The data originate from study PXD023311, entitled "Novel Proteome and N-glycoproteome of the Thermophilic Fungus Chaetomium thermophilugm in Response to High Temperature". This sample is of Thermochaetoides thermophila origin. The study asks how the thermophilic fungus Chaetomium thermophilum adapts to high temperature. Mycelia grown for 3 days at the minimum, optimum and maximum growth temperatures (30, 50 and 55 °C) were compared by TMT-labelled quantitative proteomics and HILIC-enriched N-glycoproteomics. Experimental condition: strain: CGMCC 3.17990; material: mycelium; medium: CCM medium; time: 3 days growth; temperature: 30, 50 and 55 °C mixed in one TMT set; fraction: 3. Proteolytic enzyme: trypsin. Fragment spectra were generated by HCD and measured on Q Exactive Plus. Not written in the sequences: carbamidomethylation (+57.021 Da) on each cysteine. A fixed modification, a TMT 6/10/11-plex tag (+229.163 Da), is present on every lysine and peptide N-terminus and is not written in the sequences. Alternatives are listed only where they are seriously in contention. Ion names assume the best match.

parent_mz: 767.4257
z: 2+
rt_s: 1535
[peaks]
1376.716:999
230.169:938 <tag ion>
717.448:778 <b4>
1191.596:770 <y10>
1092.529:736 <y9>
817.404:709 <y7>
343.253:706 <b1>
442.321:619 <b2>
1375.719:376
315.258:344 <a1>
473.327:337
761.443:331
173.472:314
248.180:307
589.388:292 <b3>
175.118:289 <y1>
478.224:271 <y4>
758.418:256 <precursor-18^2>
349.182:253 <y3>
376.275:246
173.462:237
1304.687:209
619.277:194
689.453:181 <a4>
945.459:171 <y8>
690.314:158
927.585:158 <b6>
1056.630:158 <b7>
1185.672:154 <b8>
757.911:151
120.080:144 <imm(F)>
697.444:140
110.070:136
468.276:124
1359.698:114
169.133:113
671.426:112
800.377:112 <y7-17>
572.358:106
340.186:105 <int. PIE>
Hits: {"LVFQPIEESSR": "99%"}
Modifications: only the fixed ones; Monoisotopic mass: 1532.8401 Da; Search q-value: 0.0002; Protein's organism: Chaetomium thermophilum; Observed mass: 1532.837 Da; Residues whose order the peaks leave open: P5-I6